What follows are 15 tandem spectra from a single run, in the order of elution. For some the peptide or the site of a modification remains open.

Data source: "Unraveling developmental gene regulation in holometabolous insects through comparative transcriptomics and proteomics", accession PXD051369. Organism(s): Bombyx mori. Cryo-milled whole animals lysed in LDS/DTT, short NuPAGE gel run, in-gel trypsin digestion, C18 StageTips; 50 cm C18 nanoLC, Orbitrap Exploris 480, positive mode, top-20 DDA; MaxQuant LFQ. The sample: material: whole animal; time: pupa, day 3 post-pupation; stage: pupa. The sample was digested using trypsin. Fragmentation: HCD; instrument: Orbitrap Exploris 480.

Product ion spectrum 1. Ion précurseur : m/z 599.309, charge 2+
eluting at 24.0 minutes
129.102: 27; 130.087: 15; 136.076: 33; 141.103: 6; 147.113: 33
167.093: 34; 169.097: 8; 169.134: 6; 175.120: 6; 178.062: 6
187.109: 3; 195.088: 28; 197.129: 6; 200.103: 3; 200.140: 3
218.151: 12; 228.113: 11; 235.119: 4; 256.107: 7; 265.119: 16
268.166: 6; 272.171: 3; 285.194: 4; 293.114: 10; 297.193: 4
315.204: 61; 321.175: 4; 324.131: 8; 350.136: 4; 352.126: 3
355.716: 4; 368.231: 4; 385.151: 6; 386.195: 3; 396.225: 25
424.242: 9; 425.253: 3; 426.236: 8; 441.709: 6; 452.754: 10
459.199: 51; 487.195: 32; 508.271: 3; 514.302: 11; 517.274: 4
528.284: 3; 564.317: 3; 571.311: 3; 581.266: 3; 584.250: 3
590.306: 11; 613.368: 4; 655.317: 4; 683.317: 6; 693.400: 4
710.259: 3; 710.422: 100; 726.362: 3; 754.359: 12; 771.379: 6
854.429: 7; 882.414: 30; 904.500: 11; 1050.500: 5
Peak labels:
  129.102 y(1)-H2O
  130.087 y(1)-NH3
  136.076 Y immonium
  141.103 internal PA-CO
  147.113 y(1)
  167.093 internal GH-CO
  169.097 internal PA
  169.134 internal PV-CO
  195.088 internal GH
  197.129 internal PV
  200.103 internal AQ
  200.140 y(2)-H2O
  218.151 y(2)
  235.119 internal HP
  265.119 a(2)
  268.166 internal PVA
  293.114 b(2)
  297.193 y(3)-H2O
  315.204 y(3)
  324.131 internal EGH
  350.136 b(3)
  355.716 y(7)^2+
  396.225 internal PVAQ
  424.242 y(8)^2+
  425.253 y(4)-H2O
  426.236 y(4)-NH3
  441.709 b(8)^2+
  452.754 y(9)^2+
  459.199 a(4)
  487.195 b(4)
  508.271 y(10)-H2O^2+
  514.302 y(5)
  517.274 y(10)^2+
  564.317 internal PVAQPA
  584.250 b(5)
  613.368 y(6)
  655.317 a(6)
  683.317 b(6)
  693.400 y(7)-NH3
  710.422 y(7)
  726.362 a(7)
  754.359 b(7)
  882.414 b(8)
  904.500 y(9)
  1050.500 b(10)
Suggested sequence: YEGHPVAQPAK isolated at M+1
Estimated confidence: secure

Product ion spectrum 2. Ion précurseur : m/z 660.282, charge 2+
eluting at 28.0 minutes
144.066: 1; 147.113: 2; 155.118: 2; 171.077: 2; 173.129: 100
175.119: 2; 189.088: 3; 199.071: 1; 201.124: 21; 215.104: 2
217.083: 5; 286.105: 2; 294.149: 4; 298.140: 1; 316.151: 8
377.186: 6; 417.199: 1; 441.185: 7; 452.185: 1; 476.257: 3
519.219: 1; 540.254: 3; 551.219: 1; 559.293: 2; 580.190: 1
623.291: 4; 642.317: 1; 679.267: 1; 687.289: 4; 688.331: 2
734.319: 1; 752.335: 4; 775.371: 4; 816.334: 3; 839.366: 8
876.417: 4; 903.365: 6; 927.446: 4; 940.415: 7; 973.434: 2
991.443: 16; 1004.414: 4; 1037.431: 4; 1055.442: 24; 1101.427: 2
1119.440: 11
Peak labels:
  147.113 y(1)
  171.077 internal TS-H2O
  173.129 a(2)
  189.088 internal TS
  199.071 internal DT-H2O
  201.124 b(2)
  215.104 internal VD
  217.083 internal DT
  298.140 b(3)-H2O
  316.151 b(3)
  417.199 b(4)
  441.185 y(3)
  452.185 y(7)^2+
  540.254 y(4)
  551.219 y(9)-H2O^2+
  623.291 y(5)-CH4SO
  687.289 y(5)
  752.335 y(6)-CH4SO
  816.334 y(6)
  839.366 y(7)-CH4SO
  903.365 y(7)
  940.415 y(8)-CH4SO
  1004.414 y(8)
  1055.442 y(9)-CH4SO
  1101.427 y(9)-H2O
  1119.440 y(9)
Suggested sequence: TVDTSEM[Oxidation]VMM[Dioxidation]K
Estimated confidence: uncertain
Other possibilities: TVDTSEM[Oxidation]VM[Dioxidation]MK, uncertain
Same sequence; the site is what is uncertain.

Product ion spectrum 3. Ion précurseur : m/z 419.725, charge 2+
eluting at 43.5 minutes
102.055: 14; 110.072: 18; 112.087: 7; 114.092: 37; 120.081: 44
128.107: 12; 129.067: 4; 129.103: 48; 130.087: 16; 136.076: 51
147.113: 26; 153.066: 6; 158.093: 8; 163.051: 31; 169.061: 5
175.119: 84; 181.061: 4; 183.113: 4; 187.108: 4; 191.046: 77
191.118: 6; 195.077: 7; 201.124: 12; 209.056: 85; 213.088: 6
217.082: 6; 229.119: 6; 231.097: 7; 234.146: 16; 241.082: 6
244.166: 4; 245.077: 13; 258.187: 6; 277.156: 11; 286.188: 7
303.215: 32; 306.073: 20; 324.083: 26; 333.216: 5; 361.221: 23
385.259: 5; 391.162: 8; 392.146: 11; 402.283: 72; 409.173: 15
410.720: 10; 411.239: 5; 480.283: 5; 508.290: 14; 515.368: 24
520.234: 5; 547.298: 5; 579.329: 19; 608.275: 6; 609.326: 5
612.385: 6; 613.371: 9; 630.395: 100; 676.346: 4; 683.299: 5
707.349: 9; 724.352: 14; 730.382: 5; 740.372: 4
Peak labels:
  102.055 E immonium
  120.081 F immonium
  129.103 y(1)-H2O
  130.087 y(1)-NH3
  147.113 y(1)
  201.124 a(2)
  229.119 b(2)
  234.146 y(2)
  333.216 y(3)
  480.283 y(4)
  609.326 y(5)
  724.352 y(6)
Suggested sequence: IDEFVSK isolated at M+1
Estimated confidence: probable

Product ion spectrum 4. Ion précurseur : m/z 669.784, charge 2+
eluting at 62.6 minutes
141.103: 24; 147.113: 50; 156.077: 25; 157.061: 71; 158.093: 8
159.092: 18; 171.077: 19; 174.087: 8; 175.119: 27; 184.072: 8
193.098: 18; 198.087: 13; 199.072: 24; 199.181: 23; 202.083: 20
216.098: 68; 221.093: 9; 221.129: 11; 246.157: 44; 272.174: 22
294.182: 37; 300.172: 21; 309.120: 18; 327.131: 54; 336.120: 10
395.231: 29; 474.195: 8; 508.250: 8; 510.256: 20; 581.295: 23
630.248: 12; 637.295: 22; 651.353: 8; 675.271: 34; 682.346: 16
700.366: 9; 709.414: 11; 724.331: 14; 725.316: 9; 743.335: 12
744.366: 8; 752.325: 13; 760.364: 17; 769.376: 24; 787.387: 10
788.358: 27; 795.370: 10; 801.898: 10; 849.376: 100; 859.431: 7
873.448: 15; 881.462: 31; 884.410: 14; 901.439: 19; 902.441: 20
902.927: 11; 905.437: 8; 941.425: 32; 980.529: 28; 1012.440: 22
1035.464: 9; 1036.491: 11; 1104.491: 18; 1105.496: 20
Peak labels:
  158.093 y(1)-NH3
  171.077 a(2)
  175.119 y(1)
  199.072 b(2)
  246.157 y(2)
  309.120 b(3)-H2O
  327.131 b(3)
  508.250 y(4)
  637.295 y(5)
  752.325 y(6)
  849.376 y(7)
  1012.440 y(8)
Suggested sequence: [Delta:H(2)C(2)]-DGQYPDEFDAR
Estimated confidence: favoured

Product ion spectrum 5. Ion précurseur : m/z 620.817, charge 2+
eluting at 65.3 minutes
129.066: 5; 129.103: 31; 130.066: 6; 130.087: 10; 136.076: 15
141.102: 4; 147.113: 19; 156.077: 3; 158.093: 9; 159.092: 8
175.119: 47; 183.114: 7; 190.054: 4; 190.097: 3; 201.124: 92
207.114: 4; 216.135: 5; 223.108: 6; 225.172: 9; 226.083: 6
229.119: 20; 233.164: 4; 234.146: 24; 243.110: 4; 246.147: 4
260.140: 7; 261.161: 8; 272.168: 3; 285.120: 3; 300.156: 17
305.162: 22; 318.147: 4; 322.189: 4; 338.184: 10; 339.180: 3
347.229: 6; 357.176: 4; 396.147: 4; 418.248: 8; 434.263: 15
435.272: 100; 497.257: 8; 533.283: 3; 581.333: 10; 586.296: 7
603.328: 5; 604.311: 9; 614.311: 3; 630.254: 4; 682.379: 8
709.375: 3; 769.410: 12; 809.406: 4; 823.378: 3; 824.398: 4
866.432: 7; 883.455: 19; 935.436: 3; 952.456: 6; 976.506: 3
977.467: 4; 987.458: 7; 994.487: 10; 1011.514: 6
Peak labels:
  129.103 y(1)-H2O
  130.087 y(1)-NH3
  147.113 y(1)
  201.124 a(2)
  216.135 y(2)-H2O
  229.119 b(2)
  234.146 y(2)
  347.229 y(3)
  357.176 b(3)
  434.263 y(4)
  497.257 y(9)-H2O^2+
  581.333 y(5)
  682.379 y(6)
  769.410 y(7)
  866.432 y(8)-NH3
  883.455 y(8)
  994.487 y(9)-NH3
  1011.514 y(9)
Suggested sequence: DLQNSTFSISK isolated at M+1
Estimated confidence: secure

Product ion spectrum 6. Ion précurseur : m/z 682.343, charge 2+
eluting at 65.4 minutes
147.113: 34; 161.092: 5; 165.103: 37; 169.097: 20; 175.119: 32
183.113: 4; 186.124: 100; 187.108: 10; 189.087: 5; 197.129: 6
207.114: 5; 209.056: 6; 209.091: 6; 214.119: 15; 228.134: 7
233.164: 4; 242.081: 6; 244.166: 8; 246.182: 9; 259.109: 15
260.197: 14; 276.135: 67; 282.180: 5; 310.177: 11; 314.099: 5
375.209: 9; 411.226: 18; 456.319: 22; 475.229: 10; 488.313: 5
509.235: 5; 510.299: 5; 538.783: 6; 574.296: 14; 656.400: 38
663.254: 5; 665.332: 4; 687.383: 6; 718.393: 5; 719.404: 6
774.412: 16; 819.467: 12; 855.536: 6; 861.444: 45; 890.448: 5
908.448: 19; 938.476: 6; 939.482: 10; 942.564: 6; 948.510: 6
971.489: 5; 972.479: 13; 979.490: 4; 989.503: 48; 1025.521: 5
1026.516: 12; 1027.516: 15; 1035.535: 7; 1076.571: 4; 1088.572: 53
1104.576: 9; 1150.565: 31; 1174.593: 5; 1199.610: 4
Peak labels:
  147.113 y(1)
  186.124 a(2)
  214.119 b(2)
  246.182 y(2)
  282.180 internal PAI
  411.226 internal PAIE
  488.313 y(4)
  656.400 y(6)
  819.467 y(7)
  948.510 y(8)
  1035.535 y(9)
  1150.565 y(10)
Suggested sequence: NVN[Deamidated]SEYPAIEVK
Estimated confidence: probable

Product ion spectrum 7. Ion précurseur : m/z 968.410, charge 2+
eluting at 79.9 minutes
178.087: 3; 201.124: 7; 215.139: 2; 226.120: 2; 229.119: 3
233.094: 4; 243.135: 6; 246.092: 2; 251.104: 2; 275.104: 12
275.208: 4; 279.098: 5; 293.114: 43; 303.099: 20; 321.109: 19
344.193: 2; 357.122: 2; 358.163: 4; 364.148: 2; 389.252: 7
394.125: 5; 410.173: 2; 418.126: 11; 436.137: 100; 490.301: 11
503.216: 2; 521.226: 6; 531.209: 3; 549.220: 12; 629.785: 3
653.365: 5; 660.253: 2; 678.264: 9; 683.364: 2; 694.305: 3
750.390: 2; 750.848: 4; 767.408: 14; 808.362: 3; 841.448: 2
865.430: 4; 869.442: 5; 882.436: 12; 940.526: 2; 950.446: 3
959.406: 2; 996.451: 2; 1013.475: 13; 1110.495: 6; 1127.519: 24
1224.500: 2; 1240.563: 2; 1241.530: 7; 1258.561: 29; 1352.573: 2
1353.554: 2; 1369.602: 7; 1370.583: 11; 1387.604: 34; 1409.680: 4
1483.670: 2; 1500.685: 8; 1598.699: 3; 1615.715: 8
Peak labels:
  201.124 internal DI-CO
  215.139 internal IE-CO
  229.119 internal DI
  243.135 internal IE
  246.092 internal MN
  251.104 internal YD-CO
  275.208 y(2)
  279.098 internal YD
  293.114 a(2)
  303.099 b(2)-H2O
  321.109 b(2)
  344.193 internal TNK
  358.163 internal DIE
  389.252 y(3)
  418.126 b(3)-H2O
  436.137 b(3)
  490.301 y(4)
  521.226 a(4)
  531.209 b(4)-H2O
  549.220 b(4)
  629.785 y(10)^2+
  653.365 y(5)
  660.253 b(5)-H2O
  678.264 b(5)
  694.305 y(11)^2+
  750.848 y(12)^2+
  767.408 y(6)
  808.362 y(13)^2+
  882.436 y(7)
  959.406 prec-H2O^2+
  996.451 y(8)-NH3
  1013.475 y(8)
  1110.495 y(9)-NH3
  1127.519 y(9)
  1241.530 y(10)-NH3
  1258.561 y(10)
  1369.602 y(11)-H2O
  1370.583 y(11)-NH3
  1387.604 y(11)
  1483.670 y(12)-NH3
  1500.685 y(12)
  1598.699 y(13)-NH3
  1615.715 y(13)
Suggested sequence: [Acetyl]-DYDIEMNMDNYTNKK
Estimated confidence: favoured

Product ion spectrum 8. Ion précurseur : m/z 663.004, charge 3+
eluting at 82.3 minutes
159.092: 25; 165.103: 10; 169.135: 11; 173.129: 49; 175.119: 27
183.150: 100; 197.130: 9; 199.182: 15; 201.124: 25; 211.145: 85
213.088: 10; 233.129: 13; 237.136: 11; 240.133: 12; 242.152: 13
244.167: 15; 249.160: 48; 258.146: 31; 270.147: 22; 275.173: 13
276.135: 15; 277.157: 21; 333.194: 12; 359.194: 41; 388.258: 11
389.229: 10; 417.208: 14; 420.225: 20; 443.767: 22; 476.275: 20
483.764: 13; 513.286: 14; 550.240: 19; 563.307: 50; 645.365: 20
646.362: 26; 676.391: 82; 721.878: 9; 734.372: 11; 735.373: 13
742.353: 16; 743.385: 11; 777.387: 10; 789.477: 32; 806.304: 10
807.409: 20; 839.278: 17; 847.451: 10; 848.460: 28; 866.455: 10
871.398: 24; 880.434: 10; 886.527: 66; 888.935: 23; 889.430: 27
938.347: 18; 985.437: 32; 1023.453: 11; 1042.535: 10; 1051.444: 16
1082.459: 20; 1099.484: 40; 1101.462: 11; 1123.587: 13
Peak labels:
  249.160 a(2)
  258.146 y(2)-H2O
  277.157 b(2)
  443.767 y(8)^2+
  476.275 y(4)
  513.286 b(4)
  550.240 b(9)^2+
  563.307 y(5)
  676.391 y(6)
  742.353 b(6)
  789.477 y(7)
  871.398 b(7)
  886.527 y(8)
  985.437 b(8)
  1082.459 b(9)-NH3
  1099.484 b(9)
Suggested sequence: YIVHNDENNPLLSSLEK isolated at M+2
Estimated confidence: secure

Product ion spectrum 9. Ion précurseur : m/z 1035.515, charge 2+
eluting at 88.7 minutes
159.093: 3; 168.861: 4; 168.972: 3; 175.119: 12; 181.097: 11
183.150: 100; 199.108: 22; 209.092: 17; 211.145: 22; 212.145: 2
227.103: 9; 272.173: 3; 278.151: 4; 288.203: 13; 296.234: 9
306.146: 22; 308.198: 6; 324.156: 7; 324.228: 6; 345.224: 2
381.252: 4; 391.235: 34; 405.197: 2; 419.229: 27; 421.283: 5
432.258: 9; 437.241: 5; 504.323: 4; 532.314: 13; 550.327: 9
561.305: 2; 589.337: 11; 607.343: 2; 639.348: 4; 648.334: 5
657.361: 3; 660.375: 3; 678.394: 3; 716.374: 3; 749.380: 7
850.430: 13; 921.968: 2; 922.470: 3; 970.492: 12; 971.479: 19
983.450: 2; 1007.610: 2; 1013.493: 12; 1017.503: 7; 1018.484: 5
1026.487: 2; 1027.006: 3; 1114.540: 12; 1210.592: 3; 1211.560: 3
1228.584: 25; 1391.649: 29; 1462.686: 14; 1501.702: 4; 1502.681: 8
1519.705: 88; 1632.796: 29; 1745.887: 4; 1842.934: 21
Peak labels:
  175.119 y(1)
  183.150 internal PI-CO
  199.108 a(2)
  209.092 b(2)-H2O
  211.145 internal PI
  212.145 internal PI 13C
  227.103 b(2)
  288.203 y(2)
  306.146 b(3)-H2O
  308.198 internal PPI
  324.156 b(3)
  324.228 internal PII
  345.224 y(3)
  381.252 internal PIIG
  419.229 b(4)-H2O
  421.283 internal PPII
  432.258 y(4)
  437.241 b(4)
  532.314 b(5)-H2O
  550.327 b(5)
  561.305 y(5)
  589.337 b(6)-H2O
  607.343 b(6)
  648.334 y(6)
  660.375 b(7)-H2O
  749.380 y(7)
  850.430 y(8)
  921.968 y(17)^2+
  922.470 y(17)^2+ 13C
  970.492 y(18)^2+
  1013.493 y(9)
  1114.540 y(10)
  1211.560 y(11)-NH3
  1228.584 y(11)
  1391.649 y(12)
  1462.686 y(13)
  1501.702 y(14)-H2O
  1502.681 y(14)-NH3
  1519.705 y(14)
  1632.796 y(15)
  1745.887 y(16)
  1842.934 y(17)
Suggested sequence: EPPIIGAYNTYTTSESGLR isolated at M+1
Estimated confidence: secure

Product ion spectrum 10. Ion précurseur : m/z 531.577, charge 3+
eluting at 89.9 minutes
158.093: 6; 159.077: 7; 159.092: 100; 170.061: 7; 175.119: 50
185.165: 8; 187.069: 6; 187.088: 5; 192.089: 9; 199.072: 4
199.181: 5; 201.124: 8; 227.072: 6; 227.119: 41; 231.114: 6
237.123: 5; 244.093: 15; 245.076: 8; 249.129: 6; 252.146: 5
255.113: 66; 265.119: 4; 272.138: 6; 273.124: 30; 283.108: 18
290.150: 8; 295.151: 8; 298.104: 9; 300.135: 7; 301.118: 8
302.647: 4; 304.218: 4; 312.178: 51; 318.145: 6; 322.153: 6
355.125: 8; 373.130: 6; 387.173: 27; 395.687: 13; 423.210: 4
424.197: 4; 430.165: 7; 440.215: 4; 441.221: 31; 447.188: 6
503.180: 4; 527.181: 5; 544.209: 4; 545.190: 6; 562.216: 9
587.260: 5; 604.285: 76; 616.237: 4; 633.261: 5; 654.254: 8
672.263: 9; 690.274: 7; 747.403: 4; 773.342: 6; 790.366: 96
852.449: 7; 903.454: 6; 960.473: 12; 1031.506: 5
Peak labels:
  158.093 y(1)-NH3
  159.092 W immonium
  175.119 y(1)
  244.093 internal DAG
  245.076 internal ED
  290.150 a(2)
  295.151 y(2)-NH3
  300.135 b(2)-H2O
  301.118 b(2)-NH3
  302.647 y(4)^2+
  312.178 y(2)
  318.145 b(2)
  387.173 y(5)-NH3^2+
  395.687 y(5)^2+
  423.210 y(3)-H2O
  424.197 y(3)-NH3
  430.165 b(3)-NH3
  441.221 y(3)
  447.188 b(3)
  544.209 b(4)-H2O
  545.190 b(4)-NH3
  562.216 b(4)
  587.260 y(4)-NH3
  604.285 y(4)
  672.263 b(6)-H2O
  690.274 b(6)
  773.342 y(5)-NH3
  790.366 y(5)
  903.454 y(6)
  960.473 y(7)
  1031.506 y(8)
Suggested sequence: [Acetyl]-QFEDAGIWYEHR
Estimated confidence: favoured

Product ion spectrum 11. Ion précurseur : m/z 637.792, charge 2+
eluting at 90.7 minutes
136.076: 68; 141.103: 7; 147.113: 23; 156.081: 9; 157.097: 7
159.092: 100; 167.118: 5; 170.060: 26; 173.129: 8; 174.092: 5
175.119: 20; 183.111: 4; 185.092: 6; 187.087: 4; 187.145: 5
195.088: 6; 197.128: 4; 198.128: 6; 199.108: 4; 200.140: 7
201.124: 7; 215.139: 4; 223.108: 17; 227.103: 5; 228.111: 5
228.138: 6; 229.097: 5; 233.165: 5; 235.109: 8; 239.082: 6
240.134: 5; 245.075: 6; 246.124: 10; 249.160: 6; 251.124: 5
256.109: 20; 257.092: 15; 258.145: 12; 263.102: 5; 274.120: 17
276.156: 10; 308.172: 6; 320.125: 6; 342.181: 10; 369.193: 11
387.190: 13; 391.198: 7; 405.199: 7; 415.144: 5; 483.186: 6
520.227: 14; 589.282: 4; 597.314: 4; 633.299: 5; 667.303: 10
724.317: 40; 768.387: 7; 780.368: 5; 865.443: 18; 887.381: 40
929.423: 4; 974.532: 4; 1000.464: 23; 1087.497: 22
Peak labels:
  136.076 Y immonium
  147.113 y(1)
  159.092 W immonium
  173.129 internal SL-CO
  201.124 internal SL
  235.109 internal FD-CO
  245.075 internal DE
  246.124 a(2)
  256.109 b(2)-H2O
  258.145 y(2)-H2O
  263.102 internal FD
  274.120 b(2)
  276.156 y(2)
  320.125 internal GFD
  369.193 b(3)-H2O
  387.190 y(3)-H2O
  405.199 y(3)
  483.186 internal YGFD
  520.227 y(4)
  589.282 b(5)-H2O
  724.317 y(6)
  887.381 y(7)
  1000.464 y(8)
  1087.497 y(9)
Suggested sequence: WSLYGFDEEK isolated at M+1
Estimated confidence: secure

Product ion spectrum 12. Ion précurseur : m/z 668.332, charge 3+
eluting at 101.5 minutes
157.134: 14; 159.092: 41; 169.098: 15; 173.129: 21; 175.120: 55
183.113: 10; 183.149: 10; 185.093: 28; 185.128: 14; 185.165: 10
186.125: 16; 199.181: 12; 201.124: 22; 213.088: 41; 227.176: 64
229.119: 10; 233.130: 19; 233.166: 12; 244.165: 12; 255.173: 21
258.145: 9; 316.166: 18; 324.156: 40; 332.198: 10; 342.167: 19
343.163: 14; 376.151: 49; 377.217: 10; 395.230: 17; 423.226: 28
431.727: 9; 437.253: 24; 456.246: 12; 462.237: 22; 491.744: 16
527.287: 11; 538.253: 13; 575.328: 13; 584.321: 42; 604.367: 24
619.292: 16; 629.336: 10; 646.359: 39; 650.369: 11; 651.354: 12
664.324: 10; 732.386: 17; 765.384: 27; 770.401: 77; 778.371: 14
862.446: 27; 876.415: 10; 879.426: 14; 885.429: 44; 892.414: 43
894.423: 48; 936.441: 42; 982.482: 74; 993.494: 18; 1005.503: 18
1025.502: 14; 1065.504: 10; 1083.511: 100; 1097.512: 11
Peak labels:
  159.092 W immonium
  175.120 y(1)
  316.166 b(2)-NH3
  376.151 internal PYD
  437.253 y(3)
  462.237 b(3)
  491.744 y(7)^2+
  584.321 y(4)
  629.336 b(5)-NH3
  646.359 b(5)
  770.401 y(5)
  885.429 y(6)
  982.482 y(7)
  1097.512 y(8)
Suggested sequence: [Carbamidomethyl]-FKELAPYDPDWFYVR
Estimated confidence: uncertain
Other possibilities: FK[Carbamidomethyl]ELAPYDPDWFYVR, outside chance
Same sequence; the site is what is uncertain.

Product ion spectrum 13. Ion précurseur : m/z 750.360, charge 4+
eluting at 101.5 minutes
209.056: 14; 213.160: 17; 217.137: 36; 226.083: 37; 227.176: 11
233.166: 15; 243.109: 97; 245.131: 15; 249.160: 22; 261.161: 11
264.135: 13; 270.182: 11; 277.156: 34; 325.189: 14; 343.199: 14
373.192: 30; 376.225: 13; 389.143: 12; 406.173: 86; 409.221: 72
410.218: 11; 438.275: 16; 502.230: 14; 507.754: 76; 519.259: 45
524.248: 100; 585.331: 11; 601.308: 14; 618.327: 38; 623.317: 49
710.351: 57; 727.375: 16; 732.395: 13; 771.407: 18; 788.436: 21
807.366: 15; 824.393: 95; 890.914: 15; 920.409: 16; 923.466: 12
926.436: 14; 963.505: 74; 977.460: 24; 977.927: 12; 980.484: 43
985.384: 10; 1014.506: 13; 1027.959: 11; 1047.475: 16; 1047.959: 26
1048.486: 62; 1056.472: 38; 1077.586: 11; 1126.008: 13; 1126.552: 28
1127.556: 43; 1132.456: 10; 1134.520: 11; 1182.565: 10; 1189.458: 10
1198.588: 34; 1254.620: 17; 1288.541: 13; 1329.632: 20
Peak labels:
  213.160 internal LV
  226.083 b(2)-NH3
  243.109 b(2)
  249.160 internal YL-CO
  270.182 internal VLG
  277.156 internal YL
  376.225 internal YLV
  389.143 b(3)-NH3
  406.173 b(3)
  409.221 y(3)
  502.230 b(4)-NH3
  519.259 b(4)
  524.248 y(4)
  601.308 b(5)-NH3
  618.327 b(5)
  623.317 y(5)
  710.351 y(6)
  771.407 b(7)-NH3
  788.436 b(7)
  807.366 y(7)-NH3
  824.393 y(7)
  920.409 y(17)^2+
  923.466 y(8)
  980.484 y(9)
  1027.959 y(19)^2+
  1047.475 y(20)-H2O^2+
  1047.959 y(20)-NH3^2+
  1056.472 y(20)^2+
  1126.008 y(22)-NH3^2+
  1127.556 y(10)
  1134.520 y(22)^2+
  1198.588 y(11)
  1329.632 y(12)
Suggested sequence: NQYLVLGVGTNSNGDHMAFGVNSVDSFR
Estimated confidence: favoured

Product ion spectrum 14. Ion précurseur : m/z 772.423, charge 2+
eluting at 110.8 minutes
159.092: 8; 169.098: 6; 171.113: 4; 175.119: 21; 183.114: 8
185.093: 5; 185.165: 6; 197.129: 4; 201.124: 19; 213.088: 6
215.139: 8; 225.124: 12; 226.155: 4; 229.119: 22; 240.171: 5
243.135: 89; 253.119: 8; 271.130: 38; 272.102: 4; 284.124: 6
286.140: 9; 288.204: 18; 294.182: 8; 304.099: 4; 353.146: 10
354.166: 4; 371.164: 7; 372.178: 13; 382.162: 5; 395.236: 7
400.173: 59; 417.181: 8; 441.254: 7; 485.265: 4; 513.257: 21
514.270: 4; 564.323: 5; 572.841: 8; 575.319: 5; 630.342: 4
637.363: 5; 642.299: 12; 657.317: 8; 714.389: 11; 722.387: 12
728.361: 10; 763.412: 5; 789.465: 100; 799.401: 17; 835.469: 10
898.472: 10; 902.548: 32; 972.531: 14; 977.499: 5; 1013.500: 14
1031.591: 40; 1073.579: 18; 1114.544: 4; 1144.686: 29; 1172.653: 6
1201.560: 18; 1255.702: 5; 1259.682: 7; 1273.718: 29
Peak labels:
  175.119 y(1)
  226.155 internal PK
  243.135 a(2)
  253.119 b(2)-H2O
  271.130 b(2)
  288.204 y(2)
  372.178 a(3)
  382.162 b(3)-H2O
  395.236 y(6)^2+
  400.173 b(3)
  485.265 a(4)
  513.257 b(4)
  572.841 y(9)^2+
  637.363 y(10)^2+
  642.299 b(5)
  763.412 prec-H2O^2+
  789.465 y(6)
  902.548 y(7)
  1031.591 y(8)
  1144.686 y(9)
  1255.702 y(10)-H2O
  1273.718 y(10)
Suggested sequence: [Acetyl]-DIELEIPKFEIR
Estimated confidence: favoured

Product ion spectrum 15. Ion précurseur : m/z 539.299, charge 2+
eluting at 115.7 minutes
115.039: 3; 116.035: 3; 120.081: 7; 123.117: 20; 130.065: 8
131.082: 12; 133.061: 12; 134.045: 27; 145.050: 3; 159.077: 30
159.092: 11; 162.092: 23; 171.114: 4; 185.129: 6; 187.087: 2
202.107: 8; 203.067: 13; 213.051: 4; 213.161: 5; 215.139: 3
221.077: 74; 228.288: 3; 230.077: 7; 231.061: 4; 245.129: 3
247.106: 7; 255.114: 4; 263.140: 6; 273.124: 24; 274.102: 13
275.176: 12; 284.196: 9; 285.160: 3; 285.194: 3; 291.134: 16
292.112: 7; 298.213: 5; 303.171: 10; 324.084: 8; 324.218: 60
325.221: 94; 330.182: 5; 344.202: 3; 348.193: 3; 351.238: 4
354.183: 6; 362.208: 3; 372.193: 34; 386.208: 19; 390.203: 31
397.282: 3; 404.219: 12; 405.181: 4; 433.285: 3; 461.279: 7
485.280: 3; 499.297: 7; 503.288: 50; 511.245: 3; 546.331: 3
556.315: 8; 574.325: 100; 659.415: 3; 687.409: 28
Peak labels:
  116.035 y(1)-H2O
  120.081 F immonium
  131.082 internal AS-CO
  134.045 y(1)
  159.077 internal AS
  162.092 a(1)
  171.114 internal VA
  185.129 internal IA
  203.067 y(2)-H2O
  213.161 internal VI
  221.077 y(2)
  263.140 a(2)
  273.124 b(2)-H2O
  274.102 y(3)-H2O
  284.196 internal VIA
  291.134 b(2)
  292.112 y(3)
  298.213 internal IAL
  362.208 a(3)
  372.193 b(3)-H2O
  390.203 b(3)
  397.282 internal VIAL
  485.280 b(4)-H2O
  503.288 b(4)
  546.331 a(5)
  556.315 b(5)-H2O
  574.325 b(5)
  659.415 a(6)
  687.409 b(6)
Suggested sequence: [Acetyl]-FTVIALVASD
Estimated confidence: probable